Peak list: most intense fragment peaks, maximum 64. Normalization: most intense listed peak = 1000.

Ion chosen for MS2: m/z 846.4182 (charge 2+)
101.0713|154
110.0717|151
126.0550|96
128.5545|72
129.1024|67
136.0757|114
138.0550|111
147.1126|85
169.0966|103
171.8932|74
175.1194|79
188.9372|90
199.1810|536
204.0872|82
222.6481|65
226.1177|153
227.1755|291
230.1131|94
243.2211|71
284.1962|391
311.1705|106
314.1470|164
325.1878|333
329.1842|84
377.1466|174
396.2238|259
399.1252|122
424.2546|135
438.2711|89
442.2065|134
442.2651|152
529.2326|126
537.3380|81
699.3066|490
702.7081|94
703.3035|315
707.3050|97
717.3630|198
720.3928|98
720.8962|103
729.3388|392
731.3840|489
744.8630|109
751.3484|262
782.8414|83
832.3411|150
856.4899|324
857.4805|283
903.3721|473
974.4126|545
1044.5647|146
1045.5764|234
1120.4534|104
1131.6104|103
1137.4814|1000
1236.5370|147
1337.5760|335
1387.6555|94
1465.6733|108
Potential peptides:
- LLGATVYAAESSSGAHSA 99%
Modifications: none; Calculated monoisotopic mass: 1690.8162 Da; Precursor error: +3.3 ppm; Explained intensity: 45%; Backbone bonds with an ion: 12 of 17; Source protein: Lymphocyte activation gene 3 protein (Lag3, Q61790); Position in protein: 413-430; Protein's organism: Mus musculus; Precursor neutral mass: 1690.822 Da; Peptide ends: one end was not made by the enzyme; Residues the ladder does not order: G14-A15, H16-A18
Peak annotations:
- imm(H), 110.0717
- imm(Y), 136.0757
- a2, 199.1810
- b2, 227.1755
- GAT internal, 230.1131
- b3, 284.1962
- y3, 314.1470
- b5-18, 438.2711
- y5, 442.2065
- y6, 529.2326
- b6-18, 537.3380
- y8, 703.3035
- y9, 832.3411
- y10, 903.3721
- y11, 974.4126
- y12, 1137.4814
- y13, 1236.5370
- y14, 1337.5760
- y16, 1465.6733

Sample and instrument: Source organism: Mus musculus. Protein cleavage by trypsin. For these measurements the instrument was Q Exactive and fragmentation was done by HCD.